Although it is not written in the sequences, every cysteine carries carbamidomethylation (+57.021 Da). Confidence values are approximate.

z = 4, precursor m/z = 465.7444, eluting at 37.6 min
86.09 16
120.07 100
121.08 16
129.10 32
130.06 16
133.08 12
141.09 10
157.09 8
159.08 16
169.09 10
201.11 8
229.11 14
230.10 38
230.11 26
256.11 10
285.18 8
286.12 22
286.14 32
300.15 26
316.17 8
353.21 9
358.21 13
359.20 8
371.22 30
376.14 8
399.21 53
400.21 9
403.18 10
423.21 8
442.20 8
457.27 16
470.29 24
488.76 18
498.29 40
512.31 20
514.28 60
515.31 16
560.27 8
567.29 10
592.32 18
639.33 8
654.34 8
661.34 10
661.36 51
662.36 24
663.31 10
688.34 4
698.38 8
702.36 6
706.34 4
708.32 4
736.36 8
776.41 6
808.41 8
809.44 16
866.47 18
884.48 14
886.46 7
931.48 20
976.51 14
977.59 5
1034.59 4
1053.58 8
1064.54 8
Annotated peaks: y1 +N (133.08) | y2 +P (230.10) | y3 +K (358.21) | y4 +V (457.27) | y4^2 (229.11) | y5 +G (514.28) | y6 +F (661.36) | y7 +F (808.41) | y9 +PA (976.51) | y9^2 (488.76) | b3 +VAD (286.14) | b4 +L (399.21) | b5 +V (498.29) | b8 +LWS (884.48) | b13^2 (702.36) | b8-H2O (866.47) | b10-H2O (1034.59) | a4 (371.22) | a5 (470.29) | immonium L/I (86.09) | immonium F (120.07) | immonium W (159.08) | b4 isotope (400.21) | y5 isotope (515.31) | y6 isotope (662.36) | y9 isotope (977.59)
Potential peptides: {"VADLVLWSPAFFGVKPN": "near certain"}
Chemical formula: C91H134N20O22
Calculated monoisotopic mass: 1858.9982 Da
Error: -26.7 ppm
Share of listed intensity explained: 60%
Bond coverage: 11 of 16
Protein's organism: Helicobacter pylori
Measured neutral mass: 1858.948 Da
Cleavage: one end was not made by the enzyme
Residues whose order the peaks leave open: V1-D3, L6-S8, P9-A10

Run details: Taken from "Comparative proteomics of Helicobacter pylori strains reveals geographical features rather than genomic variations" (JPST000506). The digesting enzyme was trypsin. Fragments were measured at unit resolution, so match them within 0.5 m/z.